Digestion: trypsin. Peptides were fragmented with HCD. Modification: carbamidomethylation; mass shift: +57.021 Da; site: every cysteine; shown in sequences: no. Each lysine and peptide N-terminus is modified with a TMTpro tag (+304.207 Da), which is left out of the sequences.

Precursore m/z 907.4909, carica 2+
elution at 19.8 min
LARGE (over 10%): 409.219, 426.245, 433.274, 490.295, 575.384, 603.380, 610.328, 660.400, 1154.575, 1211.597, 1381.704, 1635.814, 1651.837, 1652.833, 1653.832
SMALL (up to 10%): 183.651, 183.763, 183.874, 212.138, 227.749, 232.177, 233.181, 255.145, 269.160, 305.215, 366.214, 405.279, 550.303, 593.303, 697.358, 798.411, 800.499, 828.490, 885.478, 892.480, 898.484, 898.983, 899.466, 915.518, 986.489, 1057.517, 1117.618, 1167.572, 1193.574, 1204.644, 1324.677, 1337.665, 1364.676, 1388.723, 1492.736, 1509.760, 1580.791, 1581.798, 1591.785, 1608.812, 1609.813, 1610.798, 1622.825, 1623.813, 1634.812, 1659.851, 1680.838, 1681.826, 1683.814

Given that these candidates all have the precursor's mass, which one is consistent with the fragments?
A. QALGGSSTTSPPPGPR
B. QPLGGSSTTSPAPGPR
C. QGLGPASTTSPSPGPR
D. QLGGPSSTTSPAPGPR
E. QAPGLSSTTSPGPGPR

The answer is C.

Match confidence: very strong, 99%
Fragment assignments: y2-NH3 255.145; tag ion 305.215; a1 405.279; y4-NH3 409.219; y4 426.245; b1 433.274; b2 490.295; a3 575.384; y6-NH3 593.303; b3 603.380; y6 610.328; b4 660.400; y7 697.358; y8 798.411; a6 800.499; b6 828.490; p-H2O++ 898.484; p-NH3++ 898.983; y9 899.466; b7 915.518; y10 986.489; y11 1057.517; b9 1117.618; y12 1154.575; y13-H2O 1193.574; b10 1204.644; y13 1211.597; y14 1324.677; y15-NH3 1364.676; y15 1381.704; b12 1388.723; b15-NH3 1622.825